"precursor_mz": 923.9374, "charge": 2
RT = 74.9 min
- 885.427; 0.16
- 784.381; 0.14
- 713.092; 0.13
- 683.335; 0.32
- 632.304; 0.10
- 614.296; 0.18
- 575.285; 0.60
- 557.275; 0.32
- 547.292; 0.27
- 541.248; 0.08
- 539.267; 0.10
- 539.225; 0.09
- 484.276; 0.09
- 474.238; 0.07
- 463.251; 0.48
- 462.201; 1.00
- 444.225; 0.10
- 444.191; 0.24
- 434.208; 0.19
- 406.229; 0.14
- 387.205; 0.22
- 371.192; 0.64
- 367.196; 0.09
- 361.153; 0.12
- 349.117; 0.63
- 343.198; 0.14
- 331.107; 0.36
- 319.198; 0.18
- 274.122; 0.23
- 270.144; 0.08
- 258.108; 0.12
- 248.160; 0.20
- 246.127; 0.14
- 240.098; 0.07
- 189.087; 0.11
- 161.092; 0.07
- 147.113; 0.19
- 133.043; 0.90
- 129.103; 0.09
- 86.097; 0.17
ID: TSC(+57.02)LLGC(+57.02)GITTGYGSATK
P(correct): 99%
Modifications: carbamidomethylation on C3 and carbamidomethylation on C7
Mass error: +0.1 ppm
Share of listed intensity explained: 83%
Cleavages seen: 13 of 17
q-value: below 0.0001
Peaks accounted for: 147.113 -> y1; 248.160 -> y2; 319.198 -> y3; 406.229 -> y4; 463.251 -> y5; 683.335 -> y7; 784.381 -> y8; 885.427 -> y9; 189.087 -> b2; 349.117 -> b3; 462.201 -> b4; 575.285 -> b5; 632.304 -> b6; 129.103 -> y1-H2O; 331.107 -> b3-H2O; 444.191 -> b4-H2O; 557.275 -> b5-H2O; 614.296 -> b6-H2O; 161.092 -> a2; 434.208 -> a4; 547.292 -> a5; 246.127 -> int C(+57.02)L-CO; 274.122 -> int C(+57.02)L; 361.153 -> int SC(+57.02)L; 387.205 -> int C(+57.02)LL; 444.225 -> int C(+57.02)LLG; 474.238 -> int SC(+57.02)LL; 86.097 -> immonium L/I; 133.043 -> immonium C(cam)

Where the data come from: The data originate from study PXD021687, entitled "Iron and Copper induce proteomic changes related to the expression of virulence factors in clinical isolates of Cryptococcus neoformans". Biological source: Cryptococcus neoformans VNI. The study asks how combined iron and copper exposure changes the cytoplasmic proteome of two clinical isolates of Cryptococcus neoformans var. grubii VNI with high and low pathogenicity. Each isolate was grown in minimal medium with or without 50 µM iron plus 500 µM copper, in four biological replicates, and the conditions were compared by label-free quantitative proteomics. Experimental condition: strain: clinical isolate 2807 (VNI); material: cytoplasmic protein extract of yeast cells; medium: minimal medium. Digest: trypsin. Instrument for these spectra: Q Exactive HF.